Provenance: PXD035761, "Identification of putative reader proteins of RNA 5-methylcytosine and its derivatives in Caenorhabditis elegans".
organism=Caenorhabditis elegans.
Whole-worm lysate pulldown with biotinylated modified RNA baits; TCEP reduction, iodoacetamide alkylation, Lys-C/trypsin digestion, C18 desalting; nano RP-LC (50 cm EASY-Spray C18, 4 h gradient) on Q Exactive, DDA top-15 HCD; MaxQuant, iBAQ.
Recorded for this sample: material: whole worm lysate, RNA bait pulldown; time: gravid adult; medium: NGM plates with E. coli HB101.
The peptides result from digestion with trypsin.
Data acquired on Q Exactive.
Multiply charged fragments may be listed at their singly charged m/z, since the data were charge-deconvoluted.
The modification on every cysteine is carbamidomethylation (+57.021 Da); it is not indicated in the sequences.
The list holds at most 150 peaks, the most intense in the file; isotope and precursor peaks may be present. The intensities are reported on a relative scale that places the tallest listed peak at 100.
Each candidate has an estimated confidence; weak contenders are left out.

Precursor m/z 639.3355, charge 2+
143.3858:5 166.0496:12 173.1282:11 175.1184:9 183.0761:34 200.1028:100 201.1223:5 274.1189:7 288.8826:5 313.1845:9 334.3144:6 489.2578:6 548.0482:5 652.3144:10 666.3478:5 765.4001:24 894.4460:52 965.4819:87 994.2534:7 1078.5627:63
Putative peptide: AQIAELYQWR
ID confidence: confident, 99%
Modifications: none | Formula: C59H88N16O16 | Calculated monoisotopic mass: 1276.6564 Da | Error: +0.0 ppm | Cleavages seen: 7 of 9 | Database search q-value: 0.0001 | From protein: Intron-binding protein aquarius (emb-4, Q9U1Q7) | Neutral mass: 1276.656 Da | Stretches of unproven order: A1-Q2, Q8-W9
Interpreted peaks:
175.1184 y1
183.0761 b2-NH3
200.1028 b2
313.1845 b3
489.2578 y3
652.3144 y4
765.4001 y5
894.4460 y6
965.4819 y7
1078.5627 y8